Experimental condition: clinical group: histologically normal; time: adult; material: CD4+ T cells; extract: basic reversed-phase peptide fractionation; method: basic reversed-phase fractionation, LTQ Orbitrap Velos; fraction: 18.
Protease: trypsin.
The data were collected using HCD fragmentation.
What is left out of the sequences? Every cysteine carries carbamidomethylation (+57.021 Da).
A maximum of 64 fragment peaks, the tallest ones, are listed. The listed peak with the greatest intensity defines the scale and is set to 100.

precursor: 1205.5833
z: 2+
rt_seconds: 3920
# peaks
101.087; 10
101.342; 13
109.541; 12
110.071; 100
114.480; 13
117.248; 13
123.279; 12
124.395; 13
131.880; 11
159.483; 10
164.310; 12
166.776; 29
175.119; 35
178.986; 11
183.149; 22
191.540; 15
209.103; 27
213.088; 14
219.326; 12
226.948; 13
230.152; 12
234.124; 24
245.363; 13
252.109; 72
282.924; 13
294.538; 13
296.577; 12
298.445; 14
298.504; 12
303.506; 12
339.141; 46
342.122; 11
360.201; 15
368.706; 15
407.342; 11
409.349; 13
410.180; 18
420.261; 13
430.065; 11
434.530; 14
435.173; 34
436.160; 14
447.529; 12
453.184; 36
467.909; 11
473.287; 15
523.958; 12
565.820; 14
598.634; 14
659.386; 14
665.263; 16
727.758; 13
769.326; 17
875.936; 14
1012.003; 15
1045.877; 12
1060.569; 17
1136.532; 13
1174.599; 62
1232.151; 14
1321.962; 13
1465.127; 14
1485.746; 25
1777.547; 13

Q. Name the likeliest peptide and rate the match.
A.
1) (carb)-AHSNPDFLPVDNCLQSVLGQR (secure, 99%)

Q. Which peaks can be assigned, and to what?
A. 110.071 (imm H) | 175.119 (y1) | 213.088 (PD internal) | 252.109 (b2) | 339.141 (b3) | 360.201 (y3) | 435.173 (b4-H2O) | 436.160 (b4-NH3) | 453.184 (b4) | 473.287 (y4) | 659.386 (y6) | 665.263 (b6) | 1060.569 (y9) | 1174.599 (y10) | 1485.746 (y13)

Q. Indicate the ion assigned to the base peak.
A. m/z 110.071 is identified as imm H, representing the immonium ion of histidine.